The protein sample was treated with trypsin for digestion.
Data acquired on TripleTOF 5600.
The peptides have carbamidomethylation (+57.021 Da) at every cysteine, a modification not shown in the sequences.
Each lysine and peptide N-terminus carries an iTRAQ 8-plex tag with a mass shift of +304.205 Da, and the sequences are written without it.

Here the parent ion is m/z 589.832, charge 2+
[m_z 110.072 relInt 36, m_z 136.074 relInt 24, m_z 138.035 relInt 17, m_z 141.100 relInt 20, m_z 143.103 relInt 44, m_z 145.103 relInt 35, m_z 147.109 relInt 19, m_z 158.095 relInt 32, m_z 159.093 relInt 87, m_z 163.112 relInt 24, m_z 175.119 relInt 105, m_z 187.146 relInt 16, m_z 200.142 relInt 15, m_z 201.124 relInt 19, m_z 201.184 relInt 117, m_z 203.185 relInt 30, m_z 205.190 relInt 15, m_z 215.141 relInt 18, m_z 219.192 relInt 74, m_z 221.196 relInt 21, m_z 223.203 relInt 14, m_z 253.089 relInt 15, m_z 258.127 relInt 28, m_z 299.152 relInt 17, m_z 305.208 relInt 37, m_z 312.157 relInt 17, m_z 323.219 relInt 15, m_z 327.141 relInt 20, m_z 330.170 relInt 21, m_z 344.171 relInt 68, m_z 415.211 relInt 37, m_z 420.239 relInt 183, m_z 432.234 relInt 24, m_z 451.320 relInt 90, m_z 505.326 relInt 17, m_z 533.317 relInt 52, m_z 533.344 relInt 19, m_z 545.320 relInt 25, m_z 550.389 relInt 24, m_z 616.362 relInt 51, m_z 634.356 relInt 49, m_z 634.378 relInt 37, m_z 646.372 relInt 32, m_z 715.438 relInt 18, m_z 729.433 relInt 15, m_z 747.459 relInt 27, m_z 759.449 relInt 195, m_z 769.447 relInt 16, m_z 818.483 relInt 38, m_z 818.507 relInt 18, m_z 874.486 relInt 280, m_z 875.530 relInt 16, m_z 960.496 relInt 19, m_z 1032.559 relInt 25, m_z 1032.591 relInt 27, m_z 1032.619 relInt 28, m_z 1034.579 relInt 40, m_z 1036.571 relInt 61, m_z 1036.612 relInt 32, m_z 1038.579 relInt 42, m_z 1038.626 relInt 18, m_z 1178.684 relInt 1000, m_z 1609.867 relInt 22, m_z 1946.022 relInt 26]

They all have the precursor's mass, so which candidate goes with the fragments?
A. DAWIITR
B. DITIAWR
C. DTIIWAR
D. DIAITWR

DITIAWR, choice B.

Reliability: very strong, 99%
Assignments:
175.119 y1
432.234 y3
545.320 y4
646.372 y5
759.449 y6
420.239 b1
533.317 b2
634.378 b3
747.459 b4
818.483 b5
158.095 y1-NH3
344.171 y2-NH3
415.211 y3-NH3
616.362 b3-H2O
729.433 b4-H2O
505.326 a2
1178.684 prec
159.093 imm(W)